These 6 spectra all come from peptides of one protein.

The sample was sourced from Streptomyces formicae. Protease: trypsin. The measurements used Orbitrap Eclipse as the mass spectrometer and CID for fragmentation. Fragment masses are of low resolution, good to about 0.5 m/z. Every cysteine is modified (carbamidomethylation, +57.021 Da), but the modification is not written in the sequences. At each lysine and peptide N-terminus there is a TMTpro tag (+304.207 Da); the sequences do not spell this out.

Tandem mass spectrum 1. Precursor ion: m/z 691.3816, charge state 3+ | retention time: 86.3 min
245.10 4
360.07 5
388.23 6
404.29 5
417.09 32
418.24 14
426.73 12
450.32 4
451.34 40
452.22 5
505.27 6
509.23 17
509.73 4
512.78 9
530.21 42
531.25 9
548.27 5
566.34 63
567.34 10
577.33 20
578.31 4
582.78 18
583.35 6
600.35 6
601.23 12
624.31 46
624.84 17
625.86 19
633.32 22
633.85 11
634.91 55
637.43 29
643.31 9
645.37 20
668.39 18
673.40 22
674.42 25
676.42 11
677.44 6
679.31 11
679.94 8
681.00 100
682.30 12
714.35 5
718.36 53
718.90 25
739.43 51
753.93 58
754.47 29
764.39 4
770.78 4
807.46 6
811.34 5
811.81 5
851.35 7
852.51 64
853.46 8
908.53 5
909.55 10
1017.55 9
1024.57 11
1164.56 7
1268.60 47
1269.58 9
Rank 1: GDPAPAGFFTLGADK
ID confidence: almost certain, 99%
Interpreted peaks:
245.10 4 ?
360.07 5 ?
388.23 6 ?
404.29 5 y5^2
417.09 32 ?
418.24 14 ?
426.73 12 b7-18^2
450.32 4 ?
451.34 40 y1
452.22 5 y1 13C
505.27 6 ?
509.23 17 b8^2
509.73 4 ?
512.78 9 ?
530.21 42 ?
531.25 9 ?
548.27 5 y2-18
566.34 63 y2
567.34 10 y2 13C
577.33 20 ?
578.31 4 ?
582.78 18 b9^2
583.35 6 ?
600.35 6 ?
601.23 12 ?
624.31 46 b10-18^2
624.84 17 ?
625.86 19 ?
633.32 22 b10^2
633.85 11 ?
634.91 55 ?
637.43 29 y3
643.31 9 ?
645.37 20 b4
668.39 18 ?
673.40 22 ?
674.42 25 ?
676.42 11 y4-18
677.44 6 ?
679.31 11 ?
679.94 8 ?
681.00 100 b11-18^2
682.30 12 ?
714.35 5 ?
718.36 53 b12^2
718.90 25 ?
739.43 51 ?
753.93 58 b13^2
754.47 29 ?
764.39 4 ?
770.78 4 ?
807.46 6 y5
811.34 5 b14^2
811.81 5 ?
851.35 7 ?
852.51 64 b7-18
853.46 8 b7-18 13C
908.53 5 y6
909.55 10 ?
1017.55 9 b8
1024.57 11 ?
1164.56 7 b9
1268.60 47 ?
1269.58 9 ?

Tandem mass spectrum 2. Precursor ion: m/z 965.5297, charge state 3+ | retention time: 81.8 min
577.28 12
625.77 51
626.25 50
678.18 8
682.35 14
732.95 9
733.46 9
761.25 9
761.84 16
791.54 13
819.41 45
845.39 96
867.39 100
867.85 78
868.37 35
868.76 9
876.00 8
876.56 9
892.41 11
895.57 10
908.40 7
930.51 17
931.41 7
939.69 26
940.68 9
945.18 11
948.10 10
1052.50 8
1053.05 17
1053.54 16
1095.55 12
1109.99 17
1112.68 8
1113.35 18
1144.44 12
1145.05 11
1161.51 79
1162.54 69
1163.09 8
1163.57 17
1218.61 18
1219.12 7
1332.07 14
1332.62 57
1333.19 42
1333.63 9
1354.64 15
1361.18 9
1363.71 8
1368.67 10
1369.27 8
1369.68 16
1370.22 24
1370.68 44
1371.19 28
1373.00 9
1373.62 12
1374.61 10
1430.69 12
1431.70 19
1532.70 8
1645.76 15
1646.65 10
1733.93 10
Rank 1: TTKPVDITGPDPSADLAFLDGR
ID confidence: almost certain, 99%
Interpreted peaks:
577.28 12 ?
625.77 51 b6^2
626.25 50 ?
678.18 8 ?
682.35 14 b7^2
732.95 9 b8^2
733.46 9 ?
761.25 9 ?
761.84 16 b9^2
791.54 13 y7
819.41 45 ?
845.39 96 ?
867.39 100 b11^2
867.85 78 ?
868.37 35 ?
868.76 9 ?
876.00 8 ?
876.56 9 ?
892.41 11 ?
895.57 10 ?
908.40 7 ?
930.51 17 ?
931.41 7 ?
939.69 26 b3
940.68 9 b3 13C
945.18 11 ?
948.10 10 ?
1052.50 8 ?
1053.05 17 b15^2
1053.54 16 ?
1095.55 12 ?
1109.99 17 ?
1112.68 8 ?
1113.35 18 ?
1144.44 12 ?
1145.05 11 b17^2
1161.51 79 y11
1162.54 69 y11 13C
1163.09 8 ?
1163.57 17 ?
1218.61 18 b18^2
1219.12 7 ?
1332.07 14 ?
1332.62 57 b20^2
1333.19 42 ?
1333.63 9 ?
1354.64 15 ?
1361.18 9 b21^2
1363.71 8 b7
1368.67 10 ?
1369.27 8 ?
1369.68 16 ?
1370.22 24 ?
1370.68 44 ?
1371.19 28 ?
1373.00 9 ?
1373.62 12 y13
1374.61 10 y13 13C
1430.69 12 y14
1431.70 19 ?
1532.70 8 ?
1645.76 15 ?
1646.65 10 ?
1733.93 10 b11

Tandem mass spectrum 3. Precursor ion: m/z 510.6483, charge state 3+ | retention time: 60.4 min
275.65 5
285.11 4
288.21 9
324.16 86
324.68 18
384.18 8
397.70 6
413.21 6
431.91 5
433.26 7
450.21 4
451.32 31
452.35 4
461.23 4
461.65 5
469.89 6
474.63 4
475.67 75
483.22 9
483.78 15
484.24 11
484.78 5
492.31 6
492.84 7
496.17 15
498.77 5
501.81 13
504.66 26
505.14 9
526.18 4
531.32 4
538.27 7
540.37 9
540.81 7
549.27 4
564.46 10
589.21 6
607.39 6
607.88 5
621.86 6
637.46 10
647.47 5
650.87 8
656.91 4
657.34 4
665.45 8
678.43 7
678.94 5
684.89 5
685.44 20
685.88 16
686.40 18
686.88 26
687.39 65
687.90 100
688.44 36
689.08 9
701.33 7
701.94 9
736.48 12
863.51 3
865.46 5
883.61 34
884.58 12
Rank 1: RADFATLK
ID confidence: almost certain, 99%
Interpreted peaks:
275.65 5 ?
285.11 4 ?
288.21 9 ?
324.16 86 b3^2
324.68 18 ?
384.18 8 ?
397.70 6 b4^2
413.21 6 ?
431.91 5 ?
433.26 7 ?
450.21 4 ?
451.32 31 y1
452.35 4 y1 13C
461.23 4 b1
461.65 5 ?
469.89 6 ?
474.63 4 ?
475.67 75 ?
483.22 9 ?
483.78 15 b6^2
484.24 11 ?
484.78 5 ?
492.31 6 ?
492.84 7 ?
496.17 15 ?
498.77 5 ?
501.81 13 ?
504.66 26 ?
505.14 9 ?
526.18 4 ?
531.32 4 ?
538.27 7 ?
540.37 9 b7^2
540.81 7 ?
549.27 4 ?
564.46 10 y2
589.21 6 ?
607.39 6 ?
607.88 5 ?
621.86 6 ?
637.46 10 ?
647.47 5 ?
650.87 8 ?
656.91 4 ?
657.34 4 ?
665.45 8 y3
678.43 7 ?
678.94 5 ?
684.89 5 ?
685.44 20 ?
685.88 16 ?
686.40 18 ?
686.88 26 ?
687.39 65 ?
687.90 100 ?
688.44 36 ?
689.08 9 ?
701.33 7 ?
701.94 9 ?
736.48 12 y4
863.51 3 ?
865.46 5 b5
883.61 34 y5
884.58 12 y5 13C

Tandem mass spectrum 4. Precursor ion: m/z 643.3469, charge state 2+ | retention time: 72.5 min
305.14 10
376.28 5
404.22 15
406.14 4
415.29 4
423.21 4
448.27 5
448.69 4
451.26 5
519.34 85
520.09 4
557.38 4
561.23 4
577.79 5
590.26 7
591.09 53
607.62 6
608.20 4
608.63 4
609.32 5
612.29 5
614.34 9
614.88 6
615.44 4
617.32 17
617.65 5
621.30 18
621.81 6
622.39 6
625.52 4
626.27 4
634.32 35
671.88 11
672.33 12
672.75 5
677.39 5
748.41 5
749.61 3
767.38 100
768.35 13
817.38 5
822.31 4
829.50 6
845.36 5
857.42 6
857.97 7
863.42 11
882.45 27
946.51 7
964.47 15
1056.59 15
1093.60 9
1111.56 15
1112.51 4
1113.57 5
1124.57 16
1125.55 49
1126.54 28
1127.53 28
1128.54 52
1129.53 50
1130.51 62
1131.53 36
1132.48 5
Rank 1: VDASWTFR
ID confidence: almost certain, 99%
Interpreted peaks:
305.14 10 y2-17 or y4^2
376.28 5 a1
404.22 15 b1
406.14 4 y3-17
415.29 4 ?
423.21 4 y3
448.27 5 ?
448.69 4 ?
451.26 5 ?
519.34 85 b2
520.09 4 ?
557.38 4 ?
561.23 4 ?
577.79 5 ?
590.26 7 b3
591.09 53 ?
607.62 6 ?
608.20 4 ?
608.63 4 ?
609.32 5 y4
612.29 5 ?
614.34 9 ?
614.88 6 ?
615.44 4 ?
617.32 17 ?
617.65 5 ?
621.30 18 ?
621.81 6 ?
622.39 6 ?
625.52 4 ?
626.27 4 ?
634.32 35 parent-18^2
671.88 11 ?
672.33 12 ?
672.75 5 ?
677.39 5 b4
748.41 5 ?
749.61 3 ?
767.38 100 y6
768.35 13 y6 13C
817.38 5 ?
822.31 4 ?
829.50 6 ?
845.36 5 b5-18
857.42 6 ?
857.97 7 ?
863.42 11 b5
882.45 27 y7
946.51 7 b6-18
964.47 15 b6
1056.59 15 ?
1093.60 9 b7-18
1111.56 15 b7
1112.51 4 b7 13C
1113.57 5 ?
1124.57 16 ?
1125.55 49 ?
1126.54 28 ?
1127.53 28 ?
1128.54 52 ?
1129.53 50 ?
1130.51 62 ?
1131.53 36 ?
1132.48 5 ?

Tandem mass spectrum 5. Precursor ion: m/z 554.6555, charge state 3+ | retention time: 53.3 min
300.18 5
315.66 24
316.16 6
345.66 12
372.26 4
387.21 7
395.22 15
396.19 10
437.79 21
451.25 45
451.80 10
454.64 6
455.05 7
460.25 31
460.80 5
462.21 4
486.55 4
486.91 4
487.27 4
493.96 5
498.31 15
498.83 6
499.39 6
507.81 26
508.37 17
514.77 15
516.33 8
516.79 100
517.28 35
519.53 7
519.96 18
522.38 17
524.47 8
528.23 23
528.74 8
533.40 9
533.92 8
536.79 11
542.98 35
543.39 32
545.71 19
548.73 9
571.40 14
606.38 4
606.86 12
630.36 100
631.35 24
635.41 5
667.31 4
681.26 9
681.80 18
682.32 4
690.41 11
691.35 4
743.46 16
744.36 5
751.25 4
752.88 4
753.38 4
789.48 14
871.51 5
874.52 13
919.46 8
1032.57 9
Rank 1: VTGQTQLPASTVR
ID confidence: almost certain, 99%
Interpreted peaks:
300.18 5 ?
315.66 24 y6^2
316.16 6 ?
345.66 12 ?
372.26 4 y7^2
387.21 7 ?
395.22 15 ?
396.19 10 ?
437.79 21 ?
451.25 45 b6-18^2
451.80 10 ?
454.64 6 ?
455.05 7 ?
460.25 31 b6^2
460.80 5 ?
462.21 4 y4
486.55 4 ?
486.91 4 y9^2
487.27 4 ?
493.96 5 ?
498.31 15 ?
498.83 6 ?
499.39 6 ?
507.81 26 b7-18^2
508.37 17 ?
514.77 15 ?
516.33 8 y5-17
516.79 100 b7^2
517.28 35 ?
519.53 7 ?
519.96 18 ?
522.38 17 ?
524.47 8 ?
528.23 23 ?
528.74 8 ?
533.40 9 y5
533.92 8 ?
536.79 11 ?
542.98 35 ?
543.39 32 ?
545.71 19 ?
548.73 9 parent-18^3
571.40 14 ?
606.38 4 ?
606.86 12 ?
630.36 100 y6
631.35 24 y6 13C
635.41 5 b10-18^2
667.31 4 ?
681.26 9 ?
681.80 18 ?
682.32 4 ?
690.41 11 b4
691.35 4 b4 13C
743.46 16 y7
744.36 5 y7 13C
751.25 4 ?
752.88 4 ?
753.38 4 ?
789.48 14 ?
871.51 5 y8
874.52 13 ?
919.46 8 b6
1032.57 9 b7

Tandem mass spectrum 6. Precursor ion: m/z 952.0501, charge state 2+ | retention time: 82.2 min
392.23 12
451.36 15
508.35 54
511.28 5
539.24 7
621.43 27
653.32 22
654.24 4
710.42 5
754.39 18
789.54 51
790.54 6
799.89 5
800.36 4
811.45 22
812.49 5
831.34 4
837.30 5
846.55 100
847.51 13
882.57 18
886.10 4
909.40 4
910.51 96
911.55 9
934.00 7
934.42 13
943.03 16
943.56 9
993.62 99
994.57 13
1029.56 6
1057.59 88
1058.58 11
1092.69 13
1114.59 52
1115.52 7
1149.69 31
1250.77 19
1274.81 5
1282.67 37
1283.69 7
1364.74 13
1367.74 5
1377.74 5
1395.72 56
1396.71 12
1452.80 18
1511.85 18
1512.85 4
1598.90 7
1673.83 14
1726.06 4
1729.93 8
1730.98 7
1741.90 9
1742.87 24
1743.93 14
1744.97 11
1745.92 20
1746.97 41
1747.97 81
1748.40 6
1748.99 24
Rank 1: SFNTGVFGPALGK
ID confidence: almost certain, 99%
Interpreted peaks:
392.23 12 b1
451.36 15 y1
508.35 54 y2
511.28 5 a2
539.24 7 b2
621.43 27 y3
653.32 22 b3
654.24 4 b3 13C
710.42 5 ?
754.39 18 b4
789.54 51 y5
790.54 6 y5 13C
799.89 5 ?
800.36 4 ?
811.45 22 b5
812.49 5 b5 13C
831.34 4 ?
837.30 5 ?
846.55 100 y6
847.51 13 y6 13C
882.57 18 ?
886.10 4 ?
909.40 4 ?
910.51 96 b6
911.55 9 b6 13C
934.00 7 ?
934.42 13 ?
943.03 16 parent-18^2
943.56 9 ?
993.62 99 y7
994.57 13 y7 13C
1029.56 6 a7
1057.59 88 b7
1058.58 11 b7 13C
1092.69 13 y8
1114.59 52 b8
1115.52 7 b8 13C
1149.69 31 y9
1250.77 19 y10
1274.81 5 ?
1282.67 37 b10
1283.69 7 b10 13C
1364.74 13 y11
1367.74 5 a11
1377.74 5 b11-18
1395.72 56 b11
1396.71 12 b11 13C
1452.80 18 b12
1511.85 18 y12
1512.85 4 y12 13C
1598.90 7 ?
1673.83 14 ?
1726.06 4 ?
1729.93 8 ?
1730.98 7 ?
1741.90 9 ?
1742.87 24 ?
1743.93 14 ?
1744.97 11 ?
1745.92 20 ?
1746.97 41 ?
1747.97 81 ?
1748.40 6 ?
1748.99 24 ?

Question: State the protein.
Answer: Peptidase S8/S53 domain-containing protein (KY5_3092, A0A291Q8I4).

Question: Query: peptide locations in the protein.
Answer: GDPAPAGFFTLGADK (559-573), TTKPVDITGPDPSADLAFLDGR (716-737), RADFATLK (806-813), SFNTGVFGPALGK (902-914), VDASWTFR (1000-1007), VTGQTQLPASTVR (1011-1023).

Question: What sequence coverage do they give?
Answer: 79 of 1117 residues, which is 7%.